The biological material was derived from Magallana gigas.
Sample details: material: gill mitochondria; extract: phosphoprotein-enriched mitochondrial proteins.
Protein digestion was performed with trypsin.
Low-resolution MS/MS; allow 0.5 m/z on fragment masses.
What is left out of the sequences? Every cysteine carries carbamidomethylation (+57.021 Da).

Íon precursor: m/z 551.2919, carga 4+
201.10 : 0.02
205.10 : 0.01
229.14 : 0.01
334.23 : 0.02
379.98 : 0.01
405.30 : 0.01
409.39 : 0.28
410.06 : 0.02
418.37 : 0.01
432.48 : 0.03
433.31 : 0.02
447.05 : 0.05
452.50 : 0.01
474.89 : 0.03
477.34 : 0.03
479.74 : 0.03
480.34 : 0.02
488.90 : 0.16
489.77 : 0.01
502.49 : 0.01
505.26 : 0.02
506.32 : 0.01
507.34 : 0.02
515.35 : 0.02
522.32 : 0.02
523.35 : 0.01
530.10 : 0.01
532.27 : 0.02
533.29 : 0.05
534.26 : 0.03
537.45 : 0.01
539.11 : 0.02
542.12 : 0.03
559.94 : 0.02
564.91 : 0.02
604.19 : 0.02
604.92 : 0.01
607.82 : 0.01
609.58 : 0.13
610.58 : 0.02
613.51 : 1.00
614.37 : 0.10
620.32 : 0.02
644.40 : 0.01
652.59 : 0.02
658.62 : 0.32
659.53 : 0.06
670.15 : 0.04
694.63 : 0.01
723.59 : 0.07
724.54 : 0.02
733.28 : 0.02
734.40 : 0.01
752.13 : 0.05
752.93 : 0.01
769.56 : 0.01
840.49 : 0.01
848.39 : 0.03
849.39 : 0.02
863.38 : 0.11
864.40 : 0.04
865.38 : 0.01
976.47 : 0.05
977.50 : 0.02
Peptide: FTKEVFDPNFIATIGIDFK, 90%
PTMs: none; Precursor mass error: -1.1 ppm; Bond coverage: 2 of 18; Organism: Magallana gigas; Precursor neutral mass: 2201.138 Da; Residues whose order the peaks leave open: F1-F10, I11-I16, D17-K19
Explained peaks: y3+ (409.39), b10++ (613.51), y4-NH3+ (505.26), y9-H2O++ (480.34), y9++ or b4-NH3+ (488.90)